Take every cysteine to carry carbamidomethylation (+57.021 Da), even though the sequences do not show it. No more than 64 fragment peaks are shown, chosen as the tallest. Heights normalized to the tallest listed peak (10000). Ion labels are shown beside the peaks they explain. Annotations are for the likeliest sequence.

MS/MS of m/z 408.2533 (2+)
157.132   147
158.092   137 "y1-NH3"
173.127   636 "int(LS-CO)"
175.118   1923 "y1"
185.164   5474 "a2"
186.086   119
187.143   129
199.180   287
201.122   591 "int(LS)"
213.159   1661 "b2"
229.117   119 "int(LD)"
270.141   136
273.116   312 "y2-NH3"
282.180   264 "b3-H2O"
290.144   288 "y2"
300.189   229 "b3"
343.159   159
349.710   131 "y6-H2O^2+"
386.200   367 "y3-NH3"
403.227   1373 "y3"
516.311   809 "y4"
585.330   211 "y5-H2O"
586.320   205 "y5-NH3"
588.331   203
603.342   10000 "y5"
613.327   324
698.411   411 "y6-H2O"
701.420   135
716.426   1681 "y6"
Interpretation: VLSILDR (very high, 99%)
Elemental formula: C36H66N10O11 | Monoisotopic mass: 814.4913 Da | Matched intensity: 94% | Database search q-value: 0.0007 | Source protein: Probable 26S proteasome regulatory subunit 6B (rpt-3, P46502) | Taxon: Caenorhabditis elegans | Observed mass: 814.492 Da

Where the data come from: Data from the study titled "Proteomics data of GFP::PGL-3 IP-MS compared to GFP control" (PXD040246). Organism(s): Caenorhabditis elegans. Conditions of this sample: material: embryos; treatment: heat stress (26 °C); extract: GFP-Trap immunoprecipitation. Digested with trypsin. Spectra were acquired by HCD fragmentation; the instrument was Orbitrap Exploris 480.